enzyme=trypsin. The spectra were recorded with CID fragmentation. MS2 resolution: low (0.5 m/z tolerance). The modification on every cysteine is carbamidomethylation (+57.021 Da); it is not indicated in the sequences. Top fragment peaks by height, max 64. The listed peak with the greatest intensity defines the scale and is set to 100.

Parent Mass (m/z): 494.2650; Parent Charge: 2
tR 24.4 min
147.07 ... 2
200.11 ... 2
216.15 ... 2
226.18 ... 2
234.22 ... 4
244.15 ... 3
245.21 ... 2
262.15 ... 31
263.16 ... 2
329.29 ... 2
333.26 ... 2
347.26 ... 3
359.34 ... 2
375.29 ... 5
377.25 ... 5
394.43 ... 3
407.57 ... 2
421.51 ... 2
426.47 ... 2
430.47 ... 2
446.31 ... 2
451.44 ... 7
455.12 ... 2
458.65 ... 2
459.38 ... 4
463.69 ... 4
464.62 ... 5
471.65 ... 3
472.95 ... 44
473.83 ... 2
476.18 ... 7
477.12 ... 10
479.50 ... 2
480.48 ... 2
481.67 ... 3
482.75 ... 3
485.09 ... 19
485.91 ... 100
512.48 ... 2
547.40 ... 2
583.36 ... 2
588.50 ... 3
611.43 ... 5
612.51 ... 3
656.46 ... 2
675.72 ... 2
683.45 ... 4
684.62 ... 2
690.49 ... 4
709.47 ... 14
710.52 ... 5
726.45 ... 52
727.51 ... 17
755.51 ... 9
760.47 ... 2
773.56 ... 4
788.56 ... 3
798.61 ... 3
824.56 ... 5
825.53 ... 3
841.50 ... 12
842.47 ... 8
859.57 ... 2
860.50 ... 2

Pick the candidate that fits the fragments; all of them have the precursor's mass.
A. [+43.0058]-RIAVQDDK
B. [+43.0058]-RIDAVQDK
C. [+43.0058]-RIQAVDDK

C.

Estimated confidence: 85%
Ion assignments: y1 (147.07); y2-H2O (244.15); y2 (262.15); y3 (377.25); prec-H2O++ (485.09); b4 (512.48); b5 (611.43); b5 iso1 (612.51); b6-NH3 (709.47); b6-NH3 iso1 (710.52); b6 (726.45); b6 iso1 (727.51); y7 (788.56); b7 (841.50); b7 iso1 (842.47)